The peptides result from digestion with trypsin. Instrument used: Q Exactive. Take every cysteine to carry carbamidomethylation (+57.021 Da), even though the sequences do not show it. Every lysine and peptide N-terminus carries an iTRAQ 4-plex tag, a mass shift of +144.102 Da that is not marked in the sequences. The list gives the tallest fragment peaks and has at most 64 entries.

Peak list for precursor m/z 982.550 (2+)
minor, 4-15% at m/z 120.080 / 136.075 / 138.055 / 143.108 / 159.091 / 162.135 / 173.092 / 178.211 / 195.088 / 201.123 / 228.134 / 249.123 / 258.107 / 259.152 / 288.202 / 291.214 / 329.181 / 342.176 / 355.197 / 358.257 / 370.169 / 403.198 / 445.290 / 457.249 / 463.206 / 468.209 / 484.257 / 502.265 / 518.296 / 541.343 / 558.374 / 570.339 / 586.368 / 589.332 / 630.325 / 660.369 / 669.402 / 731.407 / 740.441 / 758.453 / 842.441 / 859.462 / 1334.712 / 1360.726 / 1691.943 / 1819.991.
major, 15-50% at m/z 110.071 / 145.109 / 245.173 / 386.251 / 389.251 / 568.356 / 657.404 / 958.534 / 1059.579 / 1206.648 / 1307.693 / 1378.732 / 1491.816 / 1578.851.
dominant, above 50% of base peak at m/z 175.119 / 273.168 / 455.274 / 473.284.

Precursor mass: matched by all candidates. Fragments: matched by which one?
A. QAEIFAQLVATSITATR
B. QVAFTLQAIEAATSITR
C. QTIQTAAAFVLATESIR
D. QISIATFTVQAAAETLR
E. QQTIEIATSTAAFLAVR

Pick D, QISIATFTVQAAAETLR.

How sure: confident, 99%
Ions assigned: 273.168 = b1 | 455.274 = b3-H2O | 473.284 = b3 | 175.119 = y1 | 1378.732 = y13 | 145.109 = cleaved tag | 568.356 = b4-H2O | 386.251 = b2 | 1206.648 = y11 | 1307.693 = y12 | 1059.579 = y10 | 1578.851 = y15 | 389.251 = y3 | 1491.816 = y14 | 245.173 = a1 | 657.404 = b5 | 958.534 = y9 | 1691.943 = y16 | 586.368 = b4 | 859.462 = y8 | 558.374 = a4 | 731.407 = y7 | 120.080 = imm F | 740.441 = b6-H2O | 660.369 = y6 | 445.290 = a3 | 288.202 = y2 | 329.181 = internal-TVQ | 358.257 = a2 | 842.441 = y8-NH3 | 589.332 = y5 | 228.134 = internal-VQ | 249.123 = internal-TF | 1360.726 = y13-H2O | 758.453 = b6 | 518.296 = y4 | 201.123 = internal-IS | 173.092 = internal-AT | 342.176 = internal-QAAA